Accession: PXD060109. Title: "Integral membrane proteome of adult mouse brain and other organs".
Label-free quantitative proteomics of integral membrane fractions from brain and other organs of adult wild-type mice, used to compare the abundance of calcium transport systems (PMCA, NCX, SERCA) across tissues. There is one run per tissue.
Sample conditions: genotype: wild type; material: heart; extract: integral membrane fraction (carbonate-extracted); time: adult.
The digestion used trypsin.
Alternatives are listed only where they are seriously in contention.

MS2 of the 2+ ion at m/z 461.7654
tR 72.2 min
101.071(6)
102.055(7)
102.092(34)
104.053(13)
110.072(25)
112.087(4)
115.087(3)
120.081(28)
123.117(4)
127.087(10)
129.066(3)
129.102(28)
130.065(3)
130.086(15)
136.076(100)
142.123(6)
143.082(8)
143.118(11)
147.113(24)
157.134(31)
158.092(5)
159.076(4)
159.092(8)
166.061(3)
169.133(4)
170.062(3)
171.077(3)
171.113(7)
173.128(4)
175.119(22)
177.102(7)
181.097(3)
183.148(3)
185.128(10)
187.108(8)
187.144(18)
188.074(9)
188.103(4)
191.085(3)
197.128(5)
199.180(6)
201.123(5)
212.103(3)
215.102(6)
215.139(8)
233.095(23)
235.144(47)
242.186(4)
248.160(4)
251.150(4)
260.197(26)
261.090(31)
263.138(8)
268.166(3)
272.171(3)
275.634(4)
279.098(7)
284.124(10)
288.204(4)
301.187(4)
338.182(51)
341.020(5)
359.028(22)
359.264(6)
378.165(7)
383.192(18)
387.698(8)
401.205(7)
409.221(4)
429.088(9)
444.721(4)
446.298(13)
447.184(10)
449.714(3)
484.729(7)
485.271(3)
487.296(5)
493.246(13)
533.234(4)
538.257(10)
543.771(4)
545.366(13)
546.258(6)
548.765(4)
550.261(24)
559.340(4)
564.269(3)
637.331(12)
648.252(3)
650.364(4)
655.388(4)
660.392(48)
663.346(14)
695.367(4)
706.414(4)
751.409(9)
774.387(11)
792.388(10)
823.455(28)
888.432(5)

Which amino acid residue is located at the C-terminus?
Lysine, written K.

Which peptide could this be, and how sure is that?
#1 VYDVSVLK, probability 0.99

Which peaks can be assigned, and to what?
147.113 y1
260.197 y2
359.264 y3
446.298 y4
545.366 y5
660.392 y6
823.455 y7
263.138 b2
378.165 b3
564.269 b5
129.102 y1-H2O
130.086 y1-NH3
242.186 y2-H2O
215.139 y4-NH3(2+)
546.258 b5-H2O
235.144 a2
401.205 int. DVSV
136.076 imm. Y

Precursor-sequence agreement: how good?
By calculation the m/z is 461.7658, which means an error of -1.0 ppm.